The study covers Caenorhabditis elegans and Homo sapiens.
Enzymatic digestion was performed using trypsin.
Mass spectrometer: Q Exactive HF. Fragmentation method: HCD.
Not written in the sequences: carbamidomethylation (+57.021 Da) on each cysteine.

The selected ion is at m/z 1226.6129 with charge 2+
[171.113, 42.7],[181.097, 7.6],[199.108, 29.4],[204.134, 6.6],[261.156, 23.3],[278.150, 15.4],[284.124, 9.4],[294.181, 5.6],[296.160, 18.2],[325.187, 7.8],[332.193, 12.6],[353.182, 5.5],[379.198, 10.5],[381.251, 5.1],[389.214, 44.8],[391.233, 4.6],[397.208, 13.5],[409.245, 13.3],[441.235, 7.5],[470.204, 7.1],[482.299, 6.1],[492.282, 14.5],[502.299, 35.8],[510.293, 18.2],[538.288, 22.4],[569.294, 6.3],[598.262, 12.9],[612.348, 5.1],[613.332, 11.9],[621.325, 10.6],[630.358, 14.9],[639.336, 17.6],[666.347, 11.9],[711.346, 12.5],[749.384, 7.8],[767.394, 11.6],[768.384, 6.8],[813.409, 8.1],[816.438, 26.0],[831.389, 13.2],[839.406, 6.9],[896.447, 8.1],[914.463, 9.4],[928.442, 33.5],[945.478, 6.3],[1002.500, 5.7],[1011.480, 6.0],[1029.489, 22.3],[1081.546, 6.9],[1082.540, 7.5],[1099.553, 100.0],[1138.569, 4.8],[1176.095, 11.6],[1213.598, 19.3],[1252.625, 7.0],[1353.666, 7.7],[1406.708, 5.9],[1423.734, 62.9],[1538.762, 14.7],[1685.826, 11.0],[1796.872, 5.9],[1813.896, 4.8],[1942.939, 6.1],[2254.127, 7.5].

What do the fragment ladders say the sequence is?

Converting the precursor at m/z 1226.6129 (2+) to neutral mass gives 2451.211 Da.

Series: y; read from: C-terminus; start: water plus a proton (19.018):
y2 204.134: +185.116 = a gap that could be G + K
y3 261.156: +57.022 = G
y4 332.193: +71.037 = A
y5 389.214: +57.021 = G
y6 502.299: +113.085 = L/I
y7 630.358: +128.059 = Q
y8 816.438: +186.080 = W
y9 945.478: +129.040 = E
y10 1002.500: +57.022 = G
y11 1099.553: +97.053 = P
y12 1213.598: +114.045 = N
y14 1423.734: +210.136 = a gap that could be L/I + P
y15 1538.762: +115.028 = D
y16 1685.826: +147.064 = F
y17 1813.896: +128.070 = Q
y18 1942.939: +129.043 = E
y ion 2254.127: +311.188 = a gap that this step does not resolve
From the end of the y ladder to the whole peptide (MH+): 198.09 = a gap that could be P + T

b ladder, read from the N-terminal end, beginning with a proton (1.007):
b2 199.108: +198.101 = a gap that could be P + T
b3 296.160: +97.052 = P
b4 397.208: +101.048 = T
b5 510.293: +113.085 = L/I
b6 639.336: +129.043 = E
b7 767.394: +128.058 = Q
b8 914.463: +147.069 = F
b9 1029.489: +115.026 = D
b ion 1353.666: +324.177 = a gap that this step does not resolve

Putting the steps together: [gap 198.101]PTLEQFD[gap 210.136]NPGEWQLGAG[gap 185.116]. This is not a full sequence. Read L as L or I.

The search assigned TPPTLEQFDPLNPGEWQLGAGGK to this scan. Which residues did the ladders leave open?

- TP: calculated 198.100, observed 198.101
- PL: calculated 210.137, observed 210.136
- GK: calculated 185.116, observed 185.116
Peptide mass: 2451.207 Da (calculated).

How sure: 99%
Ion assignments: 204.134 y2 | 261.156 y3 | 332.193 y4 | 389.214 y5 | 502.299 y6 | 630.358 y7 | 816.438 y8 | 945.478 y9 | 1002.500 y10 | 1099.553 y11 | 1213.598 y12 | 1423.734 y14 | 1538.762 y15 | 1685.826 y16 | 1813.896 y17 | 1942.939 y18 | 2254.127 y21 | 1176.095 y22++ | 199.108 b2 | 296.160 b3 | 397.208 b4 | 510.293 b5 | 639.336 b6 | 767.394 b7 | 914.463 b8 | 1029.489 b9 | 1353.666 b12 | 613.332 y7-NH3 | 1081.546 y11-H2O | 1406.708 y14-NH3 | 1796.872 y17-NH3 | 181.097 b2-H2O | 278.150 b3-H2O | 379.198 b4-H2O | 492.282 b5-H2O | 621.325 b6-H2O | 749.384 b7-H2O | 896.447 b8-H2O | 1011.480 b9-H2O | 171.113 a2 | 482.299 a5 | 284.124 internal PGE | 325.187 internal PLN | 409.245 internal PPTL | 441.235 internal PTLE | 470.204 internal PGEW | 538.288 internal PPTLE | 569.294 internal PTLEQ | 598.262 internal PGEWQ | 666.347 internal PPTLEQ | 711.346 internal PGEWQL